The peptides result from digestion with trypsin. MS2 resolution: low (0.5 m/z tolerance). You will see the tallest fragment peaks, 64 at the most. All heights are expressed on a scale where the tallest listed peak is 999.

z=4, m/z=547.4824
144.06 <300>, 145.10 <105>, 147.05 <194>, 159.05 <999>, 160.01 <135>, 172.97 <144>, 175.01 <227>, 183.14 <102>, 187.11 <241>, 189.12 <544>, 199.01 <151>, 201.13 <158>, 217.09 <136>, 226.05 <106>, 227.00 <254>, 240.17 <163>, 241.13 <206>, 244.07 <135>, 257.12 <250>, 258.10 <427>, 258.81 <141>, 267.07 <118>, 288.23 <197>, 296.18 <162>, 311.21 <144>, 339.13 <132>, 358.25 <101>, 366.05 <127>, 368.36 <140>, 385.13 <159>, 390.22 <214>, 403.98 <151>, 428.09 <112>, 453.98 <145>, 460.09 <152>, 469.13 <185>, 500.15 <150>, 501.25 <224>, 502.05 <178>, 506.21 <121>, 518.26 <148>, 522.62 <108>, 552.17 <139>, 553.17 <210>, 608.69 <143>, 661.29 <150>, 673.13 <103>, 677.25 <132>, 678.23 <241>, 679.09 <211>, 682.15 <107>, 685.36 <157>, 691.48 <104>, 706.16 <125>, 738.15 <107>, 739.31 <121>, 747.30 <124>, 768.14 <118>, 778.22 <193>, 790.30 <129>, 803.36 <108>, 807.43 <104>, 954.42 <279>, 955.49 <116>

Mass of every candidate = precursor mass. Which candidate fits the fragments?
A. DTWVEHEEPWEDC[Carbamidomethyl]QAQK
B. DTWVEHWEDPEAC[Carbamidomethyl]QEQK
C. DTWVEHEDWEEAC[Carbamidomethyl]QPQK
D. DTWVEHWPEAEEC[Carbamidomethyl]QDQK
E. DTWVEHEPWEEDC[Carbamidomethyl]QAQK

Option: D; peptide: DTWVEHWPEAEEC[Carbamidomethyl]QDQK. The matched b and y ions number 6 for A, 10 for B, 10 for C, 13 for D and 6 for E.

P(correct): 99%
Ions assigned: 147.05 (y1); 390.22 (y3); 518.26 (y4); 678.23 (y5); 807.43 (y6); 217.09 (b2); 768.14 (b6); 954.42 (b7); 257.12 (y2-H2O); 258.10 (y2-NH3); 790.30 (y6-NH3); 199.01 (b2-H2O); 189.12 (a2); 385.13 (b3-H2O or b6 2+); 159.05 (W immonium); 955.49 (b7 isotope)